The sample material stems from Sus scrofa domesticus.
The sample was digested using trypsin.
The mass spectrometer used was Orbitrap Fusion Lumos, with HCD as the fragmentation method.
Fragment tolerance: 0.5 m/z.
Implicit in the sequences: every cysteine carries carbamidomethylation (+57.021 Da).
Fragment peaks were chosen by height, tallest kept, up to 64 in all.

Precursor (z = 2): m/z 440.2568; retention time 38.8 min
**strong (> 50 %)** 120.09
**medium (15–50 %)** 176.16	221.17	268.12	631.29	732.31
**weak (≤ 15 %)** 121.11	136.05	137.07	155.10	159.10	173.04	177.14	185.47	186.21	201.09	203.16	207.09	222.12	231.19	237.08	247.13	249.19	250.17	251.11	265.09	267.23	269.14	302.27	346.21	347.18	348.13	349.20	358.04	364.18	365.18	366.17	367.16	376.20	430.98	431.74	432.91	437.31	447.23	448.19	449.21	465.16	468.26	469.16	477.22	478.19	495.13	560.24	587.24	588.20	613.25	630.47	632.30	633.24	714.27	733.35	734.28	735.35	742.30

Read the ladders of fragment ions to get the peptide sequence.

From precursor m/z 440.2568 and charge 2+, the neutral mass comes to 878.499 Da.

Reading the y ions from the C-terminus, with water plus a proton (19.018) as the start:
y(n) 155.10: +136.08 = a stretch of undetermined residues
y(n) 268.12: +113.02 = L/I
y(n) 367.16: +99.04 = V
y(n) 468.26: +101.10 = T
y(n) 631.29: +163.03 = Y
y(n) 732.31: +101.02 = T
Gap from the last y ion to MH+: 147.20 = F

Partial sequence: FTYTVL[136.08]. Leu and Ile weigh the same, so both are written L.

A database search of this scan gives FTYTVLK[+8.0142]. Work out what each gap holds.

136.08: K[+8.0142], 136.109 by calculation
Calculated mass 878.499 Da; observed 878.499 Da.

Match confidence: confident
Interpreted peaks: 155.10 (y1), 268.12 (y2), 367.16 (y3), 468.26 (y4), 631.29 (y5), 732.31 (y6), 249.19 (b2), 137.07 (y1-H2O), 613.25 (y5-H2O), 714.27 (y6-H2O), 221.17 (a2), 136.05 (imm Y), 469.16 (y4 13C), 632.30 (y5 13C), 733.35 (y6 13C)